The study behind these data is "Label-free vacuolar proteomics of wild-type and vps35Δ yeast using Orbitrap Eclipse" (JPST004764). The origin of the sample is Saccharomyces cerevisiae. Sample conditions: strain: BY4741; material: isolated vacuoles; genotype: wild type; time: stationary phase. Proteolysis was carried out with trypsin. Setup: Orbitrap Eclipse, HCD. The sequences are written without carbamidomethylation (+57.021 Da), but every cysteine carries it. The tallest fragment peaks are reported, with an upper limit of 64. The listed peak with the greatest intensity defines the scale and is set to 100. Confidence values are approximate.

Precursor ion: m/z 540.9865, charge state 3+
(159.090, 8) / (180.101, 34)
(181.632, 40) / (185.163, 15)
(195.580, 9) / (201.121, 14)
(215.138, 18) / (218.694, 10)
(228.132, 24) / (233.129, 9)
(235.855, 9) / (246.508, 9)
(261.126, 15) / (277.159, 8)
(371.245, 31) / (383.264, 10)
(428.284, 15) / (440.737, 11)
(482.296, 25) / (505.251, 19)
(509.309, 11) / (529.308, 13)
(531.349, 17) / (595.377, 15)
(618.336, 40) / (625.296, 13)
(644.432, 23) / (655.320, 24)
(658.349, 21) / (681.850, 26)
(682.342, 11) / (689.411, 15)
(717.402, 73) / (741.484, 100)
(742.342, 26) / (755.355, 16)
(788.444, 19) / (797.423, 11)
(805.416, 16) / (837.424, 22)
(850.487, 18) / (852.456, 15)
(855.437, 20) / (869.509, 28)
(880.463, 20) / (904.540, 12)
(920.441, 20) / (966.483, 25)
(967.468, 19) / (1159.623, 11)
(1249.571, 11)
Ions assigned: 531.349 y5+, 644.432 y6+, 741.484 y7+, 371.245 y7++, 904.540 y8+, 505.251 b5+, 618.336 b6+, 717.402 b7+, 880.463 b8+, 440.737 b8++, 689.411 a7+, 482.296 int. PLTVA, 509.309 int. PQALV, 595.377 int. PLTVAI
Ranking: {"AHPQALVYPLTVAIK": "90%"}
Calculated mass: 1619.9399 Da; Precursor error: -1.4 ppm; Intensity explained: 39%; Bond coverage: 6 of 14; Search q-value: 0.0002; Source protein: Serine/threonine-protein kinase TOR1 (TOR1, P35169)
Another precursor seems to contribute: IM[+15.9949]IDLTDFEERPK, charge 3, m/z 541.61; its peaks: 261.126 b2+, 529.308 y4+, 658.349 y5+, 805.416 y6+, 920.441 y7+